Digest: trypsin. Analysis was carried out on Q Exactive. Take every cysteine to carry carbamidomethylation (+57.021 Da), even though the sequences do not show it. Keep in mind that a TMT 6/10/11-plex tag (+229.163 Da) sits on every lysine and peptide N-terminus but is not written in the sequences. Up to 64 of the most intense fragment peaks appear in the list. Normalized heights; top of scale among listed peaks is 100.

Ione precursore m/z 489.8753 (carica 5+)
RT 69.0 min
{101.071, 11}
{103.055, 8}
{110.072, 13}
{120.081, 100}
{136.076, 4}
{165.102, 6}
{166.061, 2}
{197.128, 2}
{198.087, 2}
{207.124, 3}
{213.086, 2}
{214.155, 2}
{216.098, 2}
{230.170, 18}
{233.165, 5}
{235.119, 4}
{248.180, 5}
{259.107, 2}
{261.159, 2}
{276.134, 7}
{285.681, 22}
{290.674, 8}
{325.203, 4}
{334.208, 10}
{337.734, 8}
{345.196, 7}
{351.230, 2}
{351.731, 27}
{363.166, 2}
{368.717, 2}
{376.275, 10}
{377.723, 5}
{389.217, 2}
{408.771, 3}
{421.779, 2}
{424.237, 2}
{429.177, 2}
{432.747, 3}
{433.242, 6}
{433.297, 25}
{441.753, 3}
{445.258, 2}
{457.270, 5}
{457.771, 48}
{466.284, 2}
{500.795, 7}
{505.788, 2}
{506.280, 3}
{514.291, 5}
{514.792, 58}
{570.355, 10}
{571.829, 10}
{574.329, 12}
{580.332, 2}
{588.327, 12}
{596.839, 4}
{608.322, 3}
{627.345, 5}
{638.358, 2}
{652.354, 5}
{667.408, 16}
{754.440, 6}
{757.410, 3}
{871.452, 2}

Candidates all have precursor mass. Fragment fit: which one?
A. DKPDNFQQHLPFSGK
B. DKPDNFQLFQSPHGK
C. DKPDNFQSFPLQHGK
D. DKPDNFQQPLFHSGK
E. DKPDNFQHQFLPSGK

DKPDNFQLFQSPHGK, listed as B. Matched b and y fragment ions: 12 for A, 17 for B, 12 for C, 10 for D and 10 for E.

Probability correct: 99%
Ion assignments:
ion	m/z
y1	376.28
y2	433.30
y3	570.36
y3++	285.68
y4	667.41
y4++	334.21
y5	754.44
y5++	377.72
y6++	441.75
y8++	571.83
y9+++	424.24
b1	345.20
b2++	351.73
b4++	457.77
b5++	514.79
b6++	588.33
b7++	652.35
y5-H2O++	368.72
y6-H2O++	432.75
y6-NH3++	433.24
y9-NH3++	627.35
y11-H2O++	757.41
b5-H2O++	505.79
b5-NH3++	506.28
internal-QS-H2O	198.09
internal-PH-CO	207.12
internal-PD	213.09
internal-QS	216.10
internal-LF-CO	233.17
internal-PH	235.12
internal-LF	261.16
internal-FQ	276.13
internal-FQS	363.17
internal-FQL	389.22
Imm-Q	101.07
Imm-H	110.07
Imm-F	120.08
intact tag	230.17